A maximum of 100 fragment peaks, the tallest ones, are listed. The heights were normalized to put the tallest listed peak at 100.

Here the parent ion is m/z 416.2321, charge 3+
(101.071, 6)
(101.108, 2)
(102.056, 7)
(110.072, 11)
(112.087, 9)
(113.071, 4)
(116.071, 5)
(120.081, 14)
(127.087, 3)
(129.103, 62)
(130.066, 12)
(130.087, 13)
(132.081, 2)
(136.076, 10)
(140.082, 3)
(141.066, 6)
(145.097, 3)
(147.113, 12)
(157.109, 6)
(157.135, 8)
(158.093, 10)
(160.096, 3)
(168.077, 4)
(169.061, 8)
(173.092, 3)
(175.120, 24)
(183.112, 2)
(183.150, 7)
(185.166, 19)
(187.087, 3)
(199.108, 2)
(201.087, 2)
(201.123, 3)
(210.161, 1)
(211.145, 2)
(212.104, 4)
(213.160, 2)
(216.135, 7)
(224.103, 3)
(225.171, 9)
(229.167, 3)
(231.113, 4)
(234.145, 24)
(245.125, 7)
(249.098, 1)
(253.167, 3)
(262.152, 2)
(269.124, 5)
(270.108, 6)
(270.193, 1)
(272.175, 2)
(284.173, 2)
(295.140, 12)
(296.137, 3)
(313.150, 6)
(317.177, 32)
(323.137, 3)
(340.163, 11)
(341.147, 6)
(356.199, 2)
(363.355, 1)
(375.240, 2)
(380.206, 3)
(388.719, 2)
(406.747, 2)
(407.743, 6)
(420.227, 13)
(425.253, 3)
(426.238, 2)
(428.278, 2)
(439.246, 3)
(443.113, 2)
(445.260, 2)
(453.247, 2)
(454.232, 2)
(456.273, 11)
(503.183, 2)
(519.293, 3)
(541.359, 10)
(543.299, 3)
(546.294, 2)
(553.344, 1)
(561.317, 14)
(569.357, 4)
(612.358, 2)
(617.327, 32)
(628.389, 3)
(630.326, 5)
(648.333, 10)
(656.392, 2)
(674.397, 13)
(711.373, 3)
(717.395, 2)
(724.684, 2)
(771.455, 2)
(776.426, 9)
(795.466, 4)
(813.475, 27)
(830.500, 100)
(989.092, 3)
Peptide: QGTAIKEVWSK (prob. 0.99)
Precursor error: +2.2 ppm
Backbone bonds with an ion: 7 of 10
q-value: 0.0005
Source protein: Transcription elongation factor GreA (greA, A0A0B7GV08)
Interpreted peaks:
  101.071 a1
  101.108 imm(K)
  102.056 imm(E)
  129.103 y1-H2O
  130.087 y1-NH3
  147.113 y1
  158.093 a2
  168.077 b2-H2O
  169.061 b2-NH3
  216.135 y2-H2O
  234.145 y2
  269.124 b3-H2O
  270.108 b3-NH3
  340.163 b4-H2O
  341.147 b4-NH3
  380.206 y6-NH3²⁺
  388.719 y6²⁺
  420.227 y3
  445.260 y7²⁺
  453.247 b5-H2O
  454.232 b5-NH3
  519.293 y4
  630.326 y5-H2O
  648.333 y5
  711.373 b7-NH3
  776.426 y6

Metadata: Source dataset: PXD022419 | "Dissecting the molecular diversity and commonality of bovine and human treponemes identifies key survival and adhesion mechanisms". Sample conditions: material: cell pellet. enzyme=trypsin. The instrument was Q Exactive.